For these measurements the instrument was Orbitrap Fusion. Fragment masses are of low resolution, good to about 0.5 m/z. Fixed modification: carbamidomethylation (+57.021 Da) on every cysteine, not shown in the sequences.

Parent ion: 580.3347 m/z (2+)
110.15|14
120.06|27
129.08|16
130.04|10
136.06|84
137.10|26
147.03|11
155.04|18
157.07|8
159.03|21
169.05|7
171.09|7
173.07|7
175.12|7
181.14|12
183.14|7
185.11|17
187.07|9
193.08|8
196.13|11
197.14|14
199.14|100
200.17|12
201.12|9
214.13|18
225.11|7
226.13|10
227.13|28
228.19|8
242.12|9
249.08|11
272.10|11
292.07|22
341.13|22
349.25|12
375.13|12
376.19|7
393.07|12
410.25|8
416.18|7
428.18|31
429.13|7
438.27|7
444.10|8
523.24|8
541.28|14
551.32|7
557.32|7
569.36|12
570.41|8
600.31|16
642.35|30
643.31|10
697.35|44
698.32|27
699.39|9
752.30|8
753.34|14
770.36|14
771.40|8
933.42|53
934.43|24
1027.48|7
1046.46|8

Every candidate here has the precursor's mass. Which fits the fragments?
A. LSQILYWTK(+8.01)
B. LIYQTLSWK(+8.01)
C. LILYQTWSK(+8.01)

Selected: B, LIYQTLSWK(+8.01). How many b and y ions match? 4 for A, 9 for B and 7 for C.

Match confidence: high, 99%
Identified fragments: y1 155.04 | y2 341.13 | y3 428.18 | y4 541.28 | y5 642.35 | y6 770.36 | y7 933.42 | y8 1046.46 | b2 227.13 | y4-H2O 523.24 | y6-NH3 753.34 | a2 199.14 | immonium Y 136.06 | immonium W 159.03 | y3 isotope 429.13 | y5 isotope 643.31 | y6 isotope 771.40 | y7 isotope 934.43